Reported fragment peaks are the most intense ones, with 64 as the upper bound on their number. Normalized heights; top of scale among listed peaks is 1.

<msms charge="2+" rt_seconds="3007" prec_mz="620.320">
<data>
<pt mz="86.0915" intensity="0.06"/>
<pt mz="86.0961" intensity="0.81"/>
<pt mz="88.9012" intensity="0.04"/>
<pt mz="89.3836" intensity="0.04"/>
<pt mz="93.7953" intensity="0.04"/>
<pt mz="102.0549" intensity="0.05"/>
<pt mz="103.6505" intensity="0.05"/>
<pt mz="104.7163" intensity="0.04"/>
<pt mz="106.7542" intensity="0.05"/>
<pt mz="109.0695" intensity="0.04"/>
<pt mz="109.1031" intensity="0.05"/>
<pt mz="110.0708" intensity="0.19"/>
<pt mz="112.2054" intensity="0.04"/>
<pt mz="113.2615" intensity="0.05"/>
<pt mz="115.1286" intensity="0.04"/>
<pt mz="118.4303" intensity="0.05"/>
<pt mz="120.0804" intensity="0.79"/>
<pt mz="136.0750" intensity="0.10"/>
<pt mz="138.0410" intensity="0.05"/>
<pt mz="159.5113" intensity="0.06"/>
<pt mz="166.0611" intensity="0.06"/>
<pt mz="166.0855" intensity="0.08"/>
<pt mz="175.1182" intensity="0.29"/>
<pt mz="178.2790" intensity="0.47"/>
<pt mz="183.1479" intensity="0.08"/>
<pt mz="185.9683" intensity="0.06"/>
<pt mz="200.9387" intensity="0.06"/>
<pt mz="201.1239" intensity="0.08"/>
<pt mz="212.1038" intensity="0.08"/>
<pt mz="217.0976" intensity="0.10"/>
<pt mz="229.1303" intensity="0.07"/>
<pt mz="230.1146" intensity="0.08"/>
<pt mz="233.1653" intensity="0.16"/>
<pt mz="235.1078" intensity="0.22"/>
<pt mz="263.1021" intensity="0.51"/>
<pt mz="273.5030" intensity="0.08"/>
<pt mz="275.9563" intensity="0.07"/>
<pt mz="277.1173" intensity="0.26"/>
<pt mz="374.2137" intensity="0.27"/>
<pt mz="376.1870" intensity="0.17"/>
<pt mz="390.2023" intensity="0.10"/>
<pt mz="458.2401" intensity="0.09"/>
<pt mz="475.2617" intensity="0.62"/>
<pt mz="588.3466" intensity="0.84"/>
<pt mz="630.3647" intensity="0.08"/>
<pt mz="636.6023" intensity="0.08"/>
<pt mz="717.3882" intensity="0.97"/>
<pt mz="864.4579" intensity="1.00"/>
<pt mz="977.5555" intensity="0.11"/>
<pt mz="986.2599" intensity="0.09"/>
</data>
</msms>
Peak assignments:
175.1182: y(1) +R
374.2137: y(4) +GAA
475.2617: y(5) +T
588.3466: y(6) +L
717.3882: y(7) +E
864.4579: y(8) +F
263.1021: b(2) +FD
376.1870: b(3) +I
229.1303: y(2)-NH3
458.2401: y(5)-NH3
235.1078: a(2)
212.1038: TGA-H2O internal
230.1146: TGA internal
277.1173: FE internal
390.2023: IFE internal
86.0961: imm. L/I
102.0549: imm. E
120.0804: imm. F
Plausible peptides: {"FDIFELTGAAR": "99%"}
Elemental formula: C57H86N14O17
Monoisotopic mass: 1238.6295 Da
Bond coverage: 7 of 10
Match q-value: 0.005
Observed mass: 1238.625 Da
Peptide ends: one end was not made by the enzyme
Order taken from the database: F1-D2, G8-A10

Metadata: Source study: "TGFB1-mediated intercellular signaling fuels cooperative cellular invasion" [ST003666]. This one is from Homo sapiens. The sample: material: conditioned medium; strain: leader subpopulation. The protease used was trypsin. Acquisition: HCD on Thermo Orbitrap Fusion Lumos Tribrid.